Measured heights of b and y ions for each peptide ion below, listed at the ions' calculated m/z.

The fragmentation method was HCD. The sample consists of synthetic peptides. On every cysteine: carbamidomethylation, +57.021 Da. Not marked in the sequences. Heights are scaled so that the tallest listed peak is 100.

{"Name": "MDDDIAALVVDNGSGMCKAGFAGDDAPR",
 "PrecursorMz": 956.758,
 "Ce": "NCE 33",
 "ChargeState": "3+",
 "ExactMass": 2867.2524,
 "masses": [175.119, 272.172, 343.209, 458.236, 573.263, 630.284, 701.321, 848.390, 905.411, 976.448],
 "heights": [14, 34, 48, 29, 5, 52, 55, 23, 100, 85],
 "ion": ["y1", "y2", "y3", "y4", "y5", "y6", "y7", "y8", "y9", "y10"]}

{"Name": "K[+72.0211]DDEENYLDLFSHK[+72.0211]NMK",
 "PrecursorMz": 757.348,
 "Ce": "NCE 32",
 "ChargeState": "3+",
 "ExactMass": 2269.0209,
 "masses": [147.113, 278.153, 316.150, 345.135, 365.189, 402.156, 408.705, 431.177, 482.239, 483.688, 538.781, 540.230, 560.220, 592.312, 652.837, 689.262, 729.371, 734.369, 791.390, 803.305, 816.403, 855.911, 920.433, 963.472, 966.369, 1035.460, 1076.556, 1191.583, 1194.480, 1304.667, 1678.723],
 "heights": [97, 16, 89, 3, 37, 4, 22, 77, 15, 10, 36, 52, 14, 55, 6, 9, 66, 1, 58, 46, 83, 18, 17, 66, 12, 60, 31, 100, 15, 42, 4],
 "ion": ["y1", "y2", "b2", "b5++", "y5++", "b6++", "y6++", "b3", "y7++", "b7++", "y8++", "b8++", "b4", "y4", "y10++", "b5", "y5", "y11++", "y12++", "b6", "y6", "y13++", "y14++", "y7", "b7", "y16++", "y8", "y9", "b9", "y10", "b13"]}

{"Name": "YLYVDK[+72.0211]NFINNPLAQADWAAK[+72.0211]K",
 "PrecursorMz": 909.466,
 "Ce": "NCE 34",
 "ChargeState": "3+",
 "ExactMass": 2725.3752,
 "masses": [147.113, 277.155, 347.229, 418.266, 440.218, 484.740, 489.303, 539.286, 558.274, 614.816, 635.843, 654.313, 675.382, 728.859, 777.385, 790.409, 854.429, 861.446, 968.472, 989.505, 1026.507, 1037.042, 1060.542, 1094.555, 1115.541, 1119.547, 1144.089, 1173.626, 1228.625, 1270.679, 1342.668, 1384.722, 1456.711, 1498.765, 1611.849],
 "heights": [18, 82, 56, 54, 42, 4, 44, 9, 8, 2, 17, 9, 49, 10, 2, 42, 17, 63, 18, 49, 3, 2, 100, 3, 32, 1, 7, 21, 11, 61, 10, 8, 15, 9, 2],
 "ion": ["y1", "b2", "y2", "y3", "b3", "b7++", "y4", "b4", "b8++", "b9++", "y11++", "b5", "y5", "b11++", "b12++", "y6", "b6", "y7", "b7", "y8", "b17++", "y17++", "y9", "y18++", "b8", "b18++", "y19++", "y10", "b9", "y11", "b10", "y12", "b11", "y13", "y14"]}

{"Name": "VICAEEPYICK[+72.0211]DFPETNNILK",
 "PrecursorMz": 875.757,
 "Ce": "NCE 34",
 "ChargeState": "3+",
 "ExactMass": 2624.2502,
 "masses": [147.113, 187.144, 213.160, 244.166, 260.197, 373.281, 464.759, 487.324, 601.367, 702.414, 831.457, 928.510, 1075.578, 1190.605, 1390.721],
 "heights": [28, 12, 12, 15, 16, 5, 22, 6, 9, 19, 13, 100, 27, 22, 9],
 "ion": ["y1", "y3++", "b2", "y4++", "y2", "y3", "y8++", "y4", "y5", "y6", "y7", "y8", "y9", "y10", "y11"]}

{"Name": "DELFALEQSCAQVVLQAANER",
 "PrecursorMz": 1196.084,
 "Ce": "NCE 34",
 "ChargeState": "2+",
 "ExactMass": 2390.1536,
 "masses": [175.119, 245.077, 358.161, 489.242, 505.229, 560.279, 688.337, 689.350, 801.421],
 "heights": [100, 86, 56, 34, 26, 54, 35, 52, 64],
 "ion": ["y1", "b2", "b3", "y4", "b4", "y5", "y6", "b6", "y7"]}

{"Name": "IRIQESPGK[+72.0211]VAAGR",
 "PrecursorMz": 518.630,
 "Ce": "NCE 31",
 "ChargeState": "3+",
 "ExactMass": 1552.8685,
 "masses": [175.119, 192.142, 232.140, 237.145, 256.171, 270.192, 303.178, 320.692, 337.203, 364.208, 374.215, 383.277, 414.240, 441.246, 457.756, 473.283, 511.335, 522.278, 541.304, 586.307, 640.378, 673.399, 727.410, 730.421, 824.462, 827.473, 881.484, 914.505, 1081.600, 1180.668],
 "heights": [59, 2, 8, 14, 3, 8, 14, 1, 6, 2, 100, 4, 64, 7, 4, 84, 8, 26, 17, 1, 20, 9, 30, 19, 1, 33, 10, 1, 12, 2],
 "ion": ["y1", "b3++", "y2", "y5++", "b4++", "b2", "y3", "b5++", "y6++", "b6++", "y4", "b3", "y8++", "b8++", "y9++", "y5", "b4", "y10++", "b9++", "y11++", "b5", "y6", "b6", "y7", "b7", "y8", "b8", "y9", "b9", "b10"]}

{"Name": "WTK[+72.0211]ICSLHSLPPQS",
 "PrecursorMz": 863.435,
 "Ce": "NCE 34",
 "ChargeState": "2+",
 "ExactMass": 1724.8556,
 "masses": [234.108, 288.134, 331.161, 428.214, 488.250, 601.334, 765.389],
 "heights": [4, 3, 31, 100, 7, 4, 5],
 "ion": ["y2", "b2", "y3", "y4", "b3", "b4", "y7"]}

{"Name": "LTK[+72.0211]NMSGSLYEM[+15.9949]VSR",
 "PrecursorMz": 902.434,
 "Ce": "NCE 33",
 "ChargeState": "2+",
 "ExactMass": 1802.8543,
 "masses": [175.119, 215.139, 262.151, 361.219, 415.255, 446.216, 508.255, 529.298, 637.297, 638.289, 660.339, 800.361, 913.445, 1000.477, 1057.498, 1144.530, 1275.571, 1389.614, 1589.730],
 "heights": [33, 12, 24, 10, 13, 15, 17, 20, 24, 4, 13, 33, 23, 19, 65, 100, 49, 51, 8],
 "ion": ["y1", "b2", "y2", "y3", "b3", "b8++", "y4", "b4", "y5", "y11++", "b5", "y6", "y7", "y8", "y9", "y10", "y11", "y12", "y13"]}

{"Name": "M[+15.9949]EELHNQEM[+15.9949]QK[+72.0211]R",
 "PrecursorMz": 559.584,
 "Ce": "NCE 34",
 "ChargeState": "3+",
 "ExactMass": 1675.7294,
 "masses": [175.119, 277.085, 375.235, 406.128, 503.294, 511.240, 519.212, 579.770, 636.312, 650.329, 700.833, 765.354, 779.372, 907.430, 1021.473],
 "heights": [88, 32, 52, 18, 100, 41, 18, 62, 20, 81, 34, 17, 68, 32, 61],
 "ion": ["y1", "b2", "y2", "b3", "y3", "y7++", "b4", "y8++", "y9++", "y4", "y10++", "y11++", "y5", "y6", "y7"]}